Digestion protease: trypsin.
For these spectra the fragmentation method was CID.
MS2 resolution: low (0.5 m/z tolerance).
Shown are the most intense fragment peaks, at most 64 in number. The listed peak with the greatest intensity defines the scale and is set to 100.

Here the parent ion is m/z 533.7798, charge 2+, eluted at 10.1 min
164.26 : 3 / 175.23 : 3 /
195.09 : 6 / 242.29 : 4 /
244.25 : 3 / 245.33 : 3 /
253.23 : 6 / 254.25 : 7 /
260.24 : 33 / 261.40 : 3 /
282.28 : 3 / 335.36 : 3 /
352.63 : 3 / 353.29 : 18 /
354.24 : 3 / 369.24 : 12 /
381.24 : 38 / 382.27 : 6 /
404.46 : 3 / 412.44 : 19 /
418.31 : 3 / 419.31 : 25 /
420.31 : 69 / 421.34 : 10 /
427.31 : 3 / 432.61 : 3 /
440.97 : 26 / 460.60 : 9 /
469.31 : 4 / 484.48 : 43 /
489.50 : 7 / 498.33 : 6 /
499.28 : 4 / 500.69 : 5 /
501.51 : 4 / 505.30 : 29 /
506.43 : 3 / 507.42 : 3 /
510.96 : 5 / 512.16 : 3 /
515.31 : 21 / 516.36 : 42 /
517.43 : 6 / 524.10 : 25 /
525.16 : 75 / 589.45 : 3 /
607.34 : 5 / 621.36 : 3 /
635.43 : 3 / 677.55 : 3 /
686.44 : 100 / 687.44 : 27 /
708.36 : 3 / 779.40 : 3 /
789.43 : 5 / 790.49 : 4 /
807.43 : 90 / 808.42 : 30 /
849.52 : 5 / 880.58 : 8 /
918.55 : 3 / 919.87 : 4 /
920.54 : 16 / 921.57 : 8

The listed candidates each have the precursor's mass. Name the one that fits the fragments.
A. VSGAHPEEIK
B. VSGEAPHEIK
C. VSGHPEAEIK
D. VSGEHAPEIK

Choose C, VSGHPEAEIK. Matched b and y ions: 10 for A, 10 for B, 14 for C and 10 for D.

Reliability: secure
Labelled peaks: 260.24 [y2], 686.44 [y6], 412.44 [y7++], 880.58 [y8], 440.97 [y8++], 484.48 [y9++], 244.25 [b3], 381.24 [b4], 607.34 [b6], 807.43 [b8], 920.54 [b9], 242.29 [y2-H2O], 789.43 [b8-H2O], 353.29 [a4], 779.40 [a8], 525.16 [precursor-H2O++], 382.27 [b4 13C], 687.44 [y6 13C], 808.42 [b8 13C], 921.57 [b9 13C]